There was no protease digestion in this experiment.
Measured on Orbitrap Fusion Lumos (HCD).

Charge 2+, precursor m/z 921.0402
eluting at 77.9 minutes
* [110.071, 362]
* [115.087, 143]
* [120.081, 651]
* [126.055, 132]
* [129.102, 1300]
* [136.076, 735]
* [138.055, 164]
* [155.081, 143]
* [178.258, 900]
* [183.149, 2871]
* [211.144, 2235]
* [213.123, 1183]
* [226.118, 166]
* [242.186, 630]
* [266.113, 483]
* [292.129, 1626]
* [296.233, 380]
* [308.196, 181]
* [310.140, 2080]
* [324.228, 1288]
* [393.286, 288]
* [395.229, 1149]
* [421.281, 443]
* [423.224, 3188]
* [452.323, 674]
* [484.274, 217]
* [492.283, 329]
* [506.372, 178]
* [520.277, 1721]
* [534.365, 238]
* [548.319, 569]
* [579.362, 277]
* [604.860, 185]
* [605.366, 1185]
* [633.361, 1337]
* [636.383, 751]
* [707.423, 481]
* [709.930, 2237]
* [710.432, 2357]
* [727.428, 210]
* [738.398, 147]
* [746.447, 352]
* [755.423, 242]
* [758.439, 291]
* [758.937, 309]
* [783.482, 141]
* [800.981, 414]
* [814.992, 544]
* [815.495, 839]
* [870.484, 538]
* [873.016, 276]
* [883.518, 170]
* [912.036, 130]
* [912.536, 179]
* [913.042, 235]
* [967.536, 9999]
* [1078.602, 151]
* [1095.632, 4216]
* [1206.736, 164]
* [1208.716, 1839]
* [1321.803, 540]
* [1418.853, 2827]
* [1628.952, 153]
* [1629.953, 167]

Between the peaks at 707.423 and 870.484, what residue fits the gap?
gap=163.061; residue=tyrosine (Y); residue mass=163.063

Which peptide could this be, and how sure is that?
(-17.03)-QTPLPLIKPYAGPRLPP
Certainty: 99%

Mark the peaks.
| m/z | ion |
|---|---|
| 136.076 | imm. Y |
| 155.081 | int. GP |
| 183.149 | int. PL-CO |
| 211.144 | int. PL |
| 213.123 | y2 |
| 226.118 | int. AGP |
| 242.186 | int. IK |
| 292.129 | b3-H2O |
| 308.196 | y3-H2O |
| 310.140 | b3 |
| 324.228 | int. LPL |
| 395.229 | a4 |
| 421.281 | int. PLPL |
| 423.224 | b4 |
| 452.323 | int. PLIK |
| 484.274 | y9²⁺ |
| 492.283 | a5 |
| 520.277 | b5 |
| 534.365 | int. PLPLI |
| 548.319 | y10²⁺ |
| 579.362 | y5 |
| 604.860 | y11²⁺ |
| 605.366 | a6 |
| 633.361 | b6 |
| 636.383 | y6 |
| 707.423 | y7 |
| 709.930 | y13²⁺ |
| 710.432 | y13²⁺ 13C |
| 746.447 | b7 |
| 758.439 | b14²⁺ |
| 758.937 | b14²⁺ 13C |
| 870.484 | y8 |
| 912.036 | precursor-H2O²⁺ |
| 912.536 | precursor-H2O²⁺ 13C |
| 913.042 | precursor-H2O²⁺ 13C2 |
| 967.536 | y9 |
| 1078.602 | y10-NH3 |
| 1095.632 | y10 |
| 1208.716 | y11 |
| 1321.803 | y12 |
| 1418.853 | y13 |
| 1628.952 | b15 |
| 1629.953 | b15 13C |

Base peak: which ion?
The identity of the m/z 967.536 peak is y9: the last 9 residues (PYAGPRLPP), charge 1+.